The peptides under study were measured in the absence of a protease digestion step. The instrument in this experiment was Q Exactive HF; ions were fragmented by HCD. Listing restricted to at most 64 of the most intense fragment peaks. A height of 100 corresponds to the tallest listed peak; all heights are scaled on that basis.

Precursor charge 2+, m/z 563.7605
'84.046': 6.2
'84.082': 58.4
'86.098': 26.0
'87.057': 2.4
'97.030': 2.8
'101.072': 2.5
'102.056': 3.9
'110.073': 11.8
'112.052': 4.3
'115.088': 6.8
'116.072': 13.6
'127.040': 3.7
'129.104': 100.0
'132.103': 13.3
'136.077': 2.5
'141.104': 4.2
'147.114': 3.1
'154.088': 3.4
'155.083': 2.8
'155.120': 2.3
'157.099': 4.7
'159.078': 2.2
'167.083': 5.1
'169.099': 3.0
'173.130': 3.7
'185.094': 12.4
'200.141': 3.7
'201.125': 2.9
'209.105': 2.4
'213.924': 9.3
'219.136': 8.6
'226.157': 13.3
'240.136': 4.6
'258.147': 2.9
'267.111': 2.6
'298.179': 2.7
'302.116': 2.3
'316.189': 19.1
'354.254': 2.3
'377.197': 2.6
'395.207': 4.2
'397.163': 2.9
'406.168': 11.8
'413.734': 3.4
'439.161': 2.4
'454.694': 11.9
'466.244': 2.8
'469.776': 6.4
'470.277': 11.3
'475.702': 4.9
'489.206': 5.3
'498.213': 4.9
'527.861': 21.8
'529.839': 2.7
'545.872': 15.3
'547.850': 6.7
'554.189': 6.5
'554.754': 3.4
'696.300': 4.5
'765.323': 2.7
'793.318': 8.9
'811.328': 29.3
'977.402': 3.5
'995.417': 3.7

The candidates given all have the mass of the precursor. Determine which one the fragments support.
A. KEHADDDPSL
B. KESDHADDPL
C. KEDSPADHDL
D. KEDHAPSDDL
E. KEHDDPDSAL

A, i.e. KEHADDDPSL.

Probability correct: 99%
Peak labels: 84.08 -> imm(K-NH3); 811.33 -> b7; 86.10 -> imm(L/I); 316.19 -> y3; 132.10 -> y1; 454.69 -> b8^2; 110.07 -> imm(H); 406.17 -> b7^2; 793.32 -> b7-H2O; 219.14 -> y2; 84.05 -> imm(E-H2O); 489.21 -> b9-H2O^2; 498.21 -> b9^2; 240.14 -> b2-H2O; 696.30 -> b6; 395.21 -> b3; 102.06 -> imm(E); 995.42 -> b9; 977.40 -> b9-H2O; 554.75 -> prec-H2O^2; 397.16 -> b7-H2O^2; 258.15 -> b2; 201.13 -> y2-H2O; 466.24 -> b4; 298.18 -> y3-H2O; 377.20 -> b3-H2O; 439.16 -> int HADD